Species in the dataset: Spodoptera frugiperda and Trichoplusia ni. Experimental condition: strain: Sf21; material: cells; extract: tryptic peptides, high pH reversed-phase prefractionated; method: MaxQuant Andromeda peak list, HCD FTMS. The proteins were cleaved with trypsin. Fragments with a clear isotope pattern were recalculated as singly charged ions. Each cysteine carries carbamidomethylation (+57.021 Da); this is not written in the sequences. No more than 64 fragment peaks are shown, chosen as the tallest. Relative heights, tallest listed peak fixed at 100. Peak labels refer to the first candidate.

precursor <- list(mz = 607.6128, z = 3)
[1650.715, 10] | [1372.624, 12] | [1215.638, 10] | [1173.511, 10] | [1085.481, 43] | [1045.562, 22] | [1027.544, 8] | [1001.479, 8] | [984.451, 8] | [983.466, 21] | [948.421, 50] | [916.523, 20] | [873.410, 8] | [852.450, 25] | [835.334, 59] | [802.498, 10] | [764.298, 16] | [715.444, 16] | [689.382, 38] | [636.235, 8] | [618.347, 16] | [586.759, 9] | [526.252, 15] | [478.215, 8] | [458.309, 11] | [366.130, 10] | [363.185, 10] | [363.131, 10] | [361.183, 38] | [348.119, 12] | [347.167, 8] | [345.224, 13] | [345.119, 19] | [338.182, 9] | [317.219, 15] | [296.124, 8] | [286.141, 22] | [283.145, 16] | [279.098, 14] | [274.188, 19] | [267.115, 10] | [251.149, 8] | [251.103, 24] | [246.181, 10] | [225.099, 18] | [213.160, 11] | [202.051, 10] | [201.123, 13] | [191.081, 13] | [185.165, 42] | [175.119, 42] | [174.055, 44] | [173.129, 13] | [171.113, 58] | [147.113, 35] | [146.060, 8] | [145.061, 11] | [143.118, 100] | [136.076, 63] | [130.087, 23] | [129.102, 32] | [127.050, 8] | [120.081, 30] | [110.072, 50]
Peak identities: {"175.119": "y1", "361.183": "y3", "636.235": "y5", "764.298": "y6", "835.334": "y7", "948.421": "y8", "1085.481": "y9", "586.759": "y10 2+", "1372.624": "y12", "1650.715": "y14", "171.113": "b2", "286.141": "b3", "873.410": "b8", "143.118": "a2", "173.129": "internal-SI-CO", "201.123": "internal-SI", "225.099": "internal-SH", "251.103": "internal-YS", "251.149": "internal-HL", "279.098": "internal-DY", "338.182": "internal-ISH", "348.119": "internal-DYS-H2O", "366.130": "internal-DYS", "110.072": "immonium H", "136.076": "immonium Y"}
Top candidate: VADYSISHLAQCDGER
Confidence: secure, 99%
Lower-ranked matches: none in contention
Modified residues: only the fixed ones
Precursor error: +0.4 ppm
Intensity explained: 52%
Bonds covered: 11 of 15
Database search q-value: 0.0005
Neutral mass: 1819.817 Da
Stretches of unproven order: V1-A2, S5-I6, C12-D13, G14-E15